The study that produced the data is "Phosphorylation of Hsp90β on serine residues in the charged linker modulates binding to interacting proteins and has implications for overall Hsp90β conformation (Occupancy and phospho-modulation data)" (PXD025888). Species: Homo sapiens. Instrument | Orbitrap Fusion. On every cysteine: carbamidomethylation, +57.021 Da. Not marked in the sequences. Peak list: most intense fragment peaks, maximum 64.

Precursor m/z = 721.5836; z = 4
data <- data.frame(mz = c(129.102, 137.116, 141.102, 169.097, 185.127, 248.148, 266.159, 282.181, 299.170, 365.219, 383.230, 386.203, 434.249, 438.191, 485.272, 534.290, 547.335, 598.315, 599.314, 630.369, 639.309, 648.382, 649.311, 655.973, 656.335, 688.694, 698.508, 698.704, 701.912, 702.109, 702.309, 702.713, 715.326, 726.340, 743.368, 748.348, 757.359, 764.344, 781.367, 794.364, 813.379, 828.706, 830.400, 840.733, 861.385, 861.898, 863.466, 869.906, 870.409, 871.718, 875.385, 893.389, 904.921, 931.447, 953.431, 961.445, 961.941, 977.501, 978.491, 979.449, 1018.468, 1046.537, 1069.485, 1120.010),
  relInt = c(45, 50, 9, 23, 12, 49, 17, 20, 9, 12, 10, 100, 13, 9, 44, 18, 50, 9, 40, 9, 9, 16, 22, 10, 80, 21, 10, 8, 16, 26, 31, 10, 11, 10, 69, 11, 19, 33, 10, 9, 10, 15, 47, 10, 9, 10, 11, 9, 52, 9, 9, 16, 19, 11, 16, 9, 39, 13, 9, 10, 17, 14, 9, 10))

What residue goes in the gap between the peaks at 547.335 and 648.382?
The gap equals 101.047 and corresponds to threonine (T), which has a residue mass of 101.048.

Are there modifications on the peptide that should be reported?
Yes: a heavy SILAC label on K1, phosphorylation on S10, a heavy SILAC label on R14 and a heavy SILAC label on R26.

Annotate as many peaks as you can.
141.102: internal-PA-CO | 169.097: internal-PA | 185.127: y1 | 248.148: b2-H2O | 266.159: b2 | 282.181: internal-PAI | 299.170: y2 | 383.230: internal-PAIT | 386.203: y3 | 434.249: b4 | 485.272: y4 | 547.335: b5 | 598.315: internal-PAITSQ | 599.314: y5 | 630.369: b6-H2O | 639.309: y6-NH3 | 648.382: b6 | 656.335: y6 | 726.340: y7-NH3 | 743.368: y7 | 748.348: y14-H2O 2+ | 757.359: y14 2+ | 813.379: y8-NH3 | 830.400: y8 | 861.898: y16-NH3 2+ | 863.466: b8 | 870.409: y16 2+ | 904.921: y17-H3PO4 2+ | 931.447: y9 | 961.941: y18-H3PO4 2+ | 1046.537: b10-H3PO4 | 1069.485: y20-H3PO4 2+ | 1120.010: y21-H3PO4 2+

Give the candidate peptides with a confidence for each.
K[+8.0142]EPAITSQNS[+79.9663]PEAR[+10.0083]EESTSSGNVSNR[+10.0083]
Confidence: firm, 99%

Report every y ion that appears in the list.
y1, y2, y3, y4, y5, y6, y7, y8, y9, y14 and y16.